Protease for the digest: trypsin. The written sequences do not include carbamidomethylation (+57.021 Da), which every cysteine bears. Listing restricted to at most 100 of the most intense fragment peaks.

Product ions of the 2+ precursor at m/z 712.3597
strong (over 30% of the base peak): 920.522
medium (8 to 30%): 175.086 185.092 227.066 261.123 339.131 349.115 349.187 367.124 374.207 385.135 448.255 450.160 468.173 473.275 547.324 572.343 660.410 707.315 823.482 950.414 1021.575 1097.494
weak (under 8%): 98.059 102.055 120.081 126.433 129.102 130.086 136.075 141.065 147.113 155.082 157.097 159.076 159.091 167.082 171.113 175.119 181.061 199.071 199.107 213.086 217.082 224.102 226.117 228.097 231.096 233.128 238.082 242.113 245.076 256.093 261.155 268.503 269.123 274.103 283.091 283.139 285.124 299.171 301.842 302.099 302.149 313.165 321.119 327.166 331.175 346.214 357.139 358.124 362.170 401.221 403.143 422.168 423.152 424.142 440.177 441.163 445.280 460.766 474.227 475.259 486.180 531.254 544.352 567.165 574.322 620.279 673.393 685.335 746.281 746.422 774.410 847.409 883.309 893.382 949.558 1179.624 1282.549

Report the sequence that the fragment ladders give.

Since the precursor at m/z 712.3597 has charge 2+, its neutral mass is 1422.705 Da.

We read the y series from the C-terminus, starting from water plus a proton (19.018):
y1 147.113: +128.095 = K
y? 349.187: +202.074 = possibly A + M, or D + S
y? 448.255: +99.068 = V
y? 547.324: +99.069 = V
y? 660.410: +113.086 = L/I
y? 920.522: +260.112 = possibly L/I + M(+15.99), or P + Y
y? 1021.575: +101.053 = T
MH+ - last y ion: 402.14 = unidentified residues

b series, N-terminal residue first, counted from a proton (1.007):
b2 245.076: +244.069 = possibly D + E, or M(+15.99) + P
b3 302.099: +57.023 = G
b4 403.143: +101.044 = T

From these steps alone: (244.069 Da)GTT(260.112 Da)LVV(202.074 Da)K. Mass does not tell L from I, so L stands for either.

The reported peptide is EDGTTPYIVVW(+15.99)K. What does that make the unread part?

ED accounts for the 244.069 gap (calc. 244.070).
PY accounts for the 260.112 gap (calc. 260.116).
W(+15.99) accounts for the 202.074 gap (calc. 202.074).
Total: 1422.703 Da calculated, 1422.705 Da from the precursor.

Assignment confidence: 0.90
Ion assignments: 102.055 a1, 129.102 y1-H2O, 130.086 y1-NH3, 136.075 imm(Y), 141.065 internal-GT-H2O, 147.113 y1, 159.076 internal-GT, 159.091 imm(W), 171.113 internal-TP-CO, 199.107 internal-TP, 217.082 a2, 227.066 b2-H2O, 233.128 internal-PY-CO, 245.076 b2, 261.123 internal-PY, 274.103 a3, 302.099 b3, 302.149 internal-VW(+15.99), 331.175 y2-H2O, 349.187 y2, 362.170 internal-TPY, 374.207 internal-PYI, 385.135 b4-H2O, 401.221 internal-VVW(+15.99), 403.143 b4, 448.255 y3, 460.766 y7++, 473.275 internal-PYIV, 475.259 internal-TPYI, 486.180 b5-H2O, 547.324 y4, 572.343 internal-PYIVV, 660.410 y5, 920.522 y7, 1021.575 y8